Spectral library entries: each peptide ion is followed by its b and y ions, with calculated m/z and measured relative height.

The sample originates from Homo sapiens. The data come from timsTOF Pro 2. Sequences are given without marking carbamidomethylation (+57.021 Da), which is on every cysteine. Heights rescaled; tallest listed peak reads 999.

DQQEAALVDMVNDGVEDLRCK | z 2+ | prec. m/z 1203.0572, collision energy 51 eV
372.151 500 b3
501.194 103 b4
576.329 191 y4
643.268 999 b6
756.352 264 b7
820.398 88 y6
855.421 73 b8
919.467 529 y7
1101.488 397 b10
1304.626 154 y11
1435.667 81 y12
1550.694 441 y13
1649.762 323 y14

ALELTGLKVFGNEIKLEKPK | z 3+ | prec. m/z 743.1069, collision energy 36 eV
185.128 871 b2
244.166 165 y2
314.171 481 b3
371.745 180 y6^2+
372.261 98 y3
427.255 398 b4
428.287 496 y7^2+
492.808 330 y8^2+
501.303 548 y4
528.303 173 b5
549.830 150 y9^2+
578.340 75 y10^2+
585.324 518 b6
614.387 406 y5
622.356 255 b12^2+
651.874 473 y11^2+
686.877 210 b13^2+
698.408 390 b7
701.409 225 y12^2+
742.482 811 y6
743.419 961 b14^2+
765.456 639 y13^2+
821.998 300 y14^2+
826.503 165 b8
850.509 285 y15^2+
855.566 218 y7
864.009 270 b16^2+
901.033 999 y16^2+
925.572 263 b9
928.530 360 b17^2+
957.575 180 y17^2+
984.609 75 y8
992.578 203 b18^2+
1022.096 451 y18^2+
1041.104 248 b19^2+
1072.640 248 b10
1078.638 300 y19^2+
1098.652 421 y9
1129.662 466 b11
1155.673 300 y10
1243.704 75 b12
1302.742 165 y11
1401.810 323 y12
1485.831 75 b14
1529.905 173 y13

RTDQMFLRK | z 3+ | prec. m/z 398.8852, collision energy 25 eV
373.183 999 b3
416.298 214 y3
501.242 983 b4
563.366 419 y4
632.282 492 b5
694.407 251 y5

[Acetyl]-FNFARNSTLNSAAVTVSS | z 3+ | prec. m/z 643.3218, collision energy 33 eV
490.733 734 b8^2+
492.266 329 y5
678.336 278 b5
721.373 999 y8
739.384 721 y15^2+
835.416 683 y9
879.411 341 b7
948.500 126 y10
980.458 784 b8
1049.547 506 y11
1093.542 632 b9
1136.579 152 y12

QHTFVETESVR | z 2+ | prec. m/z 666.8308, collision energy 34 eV
266.125 320 b2
361.219 496 y3
367.172 449 b3
514.241 476 b4
591.310 537 y5
720.352 320 y6
742.352 170 b6
819.421 999 y7
843.400 299 b7
966.489 292 y8
972.442 75 b8
1067.537 340 y9

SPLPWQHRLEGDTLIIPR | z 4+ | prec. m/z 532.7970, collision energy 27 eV
298.176 768 b3
385.256 192 y3
498.340 519 y4
712.472 384 y6
872.462 960 b15^2+
1126.647 999 y10

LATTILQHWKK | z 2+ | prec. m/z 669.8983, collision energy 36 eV
275.208 674 y2
387.224 578 b4
461.287 120 y3
500.308 120 b5
839.489 999 y6
952.573 505 y7
1064.589 421 b9
1154.668 554 y9

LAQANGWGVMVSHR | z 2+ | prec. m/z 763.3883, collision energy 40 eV
312.178 302 y2
313.187 547 b3
384.224 109 b4
399.210 909 y3
498.267 289 b5
498.278 321 y4
555.289 174 b6
629.319 632 y5
728.387 204 y6
741.368 229 b7
785.409 999 y7
798.389 193 b8
897.458 41 b9
971.488 389 y8
1028.498 490 b10
1028.509 738 y9
1127.567 76 b11
1142.552 503 y10
1213.589 457 y11
1214.599 188 b12
1341.648 259 y12
1351.658 117 b13
1412.685 114 y13

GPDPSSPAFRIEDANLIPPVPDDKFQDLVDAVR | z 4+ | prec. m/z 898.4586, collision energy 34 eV
270.108 335 b3
454.193 380 b5
460.251 155 y4
531.783 316 y9^2+
541.225 64 b6
653.344 168 y11^2+
672.404 64 y6
720.841 239 b14^2+
759.383 374 y13^2+
777.863 193 b15^2+
834.405 541 b16^2+
890.947 245 b17^2+
905.970 999 y16^2+
915.489 342 y8
939.473 503 b18^2+
962.512 245 y17^2+
1019.054 419 y18^2+
1111.594 303 y20^2+
1143.574 77 b22^2+
1169.108 64 y21^2+
1254.611 309 b12

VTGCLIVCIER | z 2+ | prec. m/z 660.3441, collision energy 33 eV
304.162 40 y2
417.246 87 y3
418.175 285 b4
531.260 107 b5
577.276 527 y4
644.344 472 b6
676.345 999 y5
789.429 254 y6
902.513 262 y7
1062.543 115 y8
1119.565 274 y9
1220.613 40 y10

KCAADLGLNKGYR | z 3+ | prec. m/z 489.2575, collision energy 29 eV
262.153 483 y4^2+
330.163 462 b6^2+
375.716 999 y6^2+
395.204 226 y3
404.227 107 y7^2+
431.207 226 b4
472.237 719 b9^2+
523.299 569 y4
546.234 483 b5
637.342 580 y5
659.318 107 b6
716.340 601 b7
750.426 634 y6
807.447 526 y7
1035.558 107 y9
1106.595 226 y10

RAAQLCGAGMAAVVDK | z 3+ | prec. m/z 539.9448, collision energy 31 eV
262.140 285 y2
270.666 444 b5^2+
299.183 301 b3
301.679 396 y6^2+
350.682 500 b6^2+
361.208 539 y3
414.711 87 b8^2+
427.241 999 b4
460.277 738 y4
508.742 484 b10^2+
531.314 516 y5
540.325 721 b5
602.351 452 y6
700.356 238 b6
733.391 103 y7
757.377 698 b7
790.413 79 y8
861.450 95 y9
885.436 428 b9
918.471 166 y10

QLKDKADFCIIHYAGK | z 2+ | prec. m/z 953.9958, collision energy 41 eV
438.235 999 y4
485.272 522 b4
575.294 999 y5
688.378 984 y6
946.499 790 b8
961.492 164 y8
1294.625 879 y11
1332.698 552 b11
1537.747 611 y13